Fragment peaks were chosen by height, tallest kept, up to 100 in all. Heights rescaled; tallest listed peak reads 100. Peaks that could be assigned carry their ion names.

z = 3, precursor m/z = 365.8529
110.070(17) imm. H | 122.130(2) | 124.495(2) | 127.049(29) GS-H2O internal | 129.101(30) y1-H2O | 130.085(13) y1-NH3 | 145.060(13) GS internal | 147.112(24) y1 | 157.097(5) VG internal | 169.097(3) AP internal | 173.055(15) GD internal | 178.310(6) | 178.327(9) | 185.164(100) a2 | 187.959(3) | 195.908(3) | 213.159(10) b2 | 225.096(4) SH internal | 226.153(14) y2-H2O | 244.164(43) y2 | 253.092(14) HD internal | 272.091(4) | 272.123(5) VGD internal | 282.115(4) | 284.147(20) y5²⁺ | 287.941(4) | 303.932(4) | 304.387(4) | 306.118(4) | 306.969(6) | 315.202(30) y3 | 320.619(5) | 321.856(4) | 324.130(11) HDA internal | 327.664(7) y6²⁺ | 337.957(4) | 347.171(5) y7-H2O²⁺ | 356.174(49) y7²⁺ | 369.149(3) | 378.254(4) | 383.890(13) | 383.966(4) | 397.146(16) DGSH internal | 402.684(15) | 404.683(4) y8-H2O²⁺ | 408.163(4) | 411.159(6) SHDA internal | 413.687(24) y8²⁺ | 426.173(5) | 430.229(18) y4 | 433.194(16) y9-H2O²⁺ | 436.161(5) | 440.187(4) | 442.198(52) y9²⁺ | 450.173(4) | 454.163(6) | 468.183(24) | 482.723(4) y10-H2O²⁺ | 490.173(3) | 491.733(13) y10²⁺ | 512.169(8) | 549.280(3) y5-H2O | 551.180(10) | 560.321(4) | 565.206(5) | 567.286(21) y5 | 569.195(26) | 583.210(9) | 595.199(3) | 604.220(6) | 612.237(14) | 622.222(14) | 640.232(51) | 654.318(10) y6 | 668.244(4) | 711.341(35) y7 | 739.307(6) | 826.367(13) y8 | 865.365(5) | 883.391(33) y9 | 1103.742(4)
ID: LVGDGSHDAPK 0.99
Precursor neutral mass: 1094.537 Da

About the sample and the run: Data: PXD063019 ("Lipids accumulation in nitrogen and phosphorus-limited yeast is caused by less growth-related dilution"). The study's record names Yarrowia lipolytica and Rhodotorula toruloides. The sample: strain: IFO0880; material: cells; method: label-free data-dependent acquisition, Orbitrap Fusion Lumos. Protein cleavage by trypsin. The peptide ions were fragmented by HCD.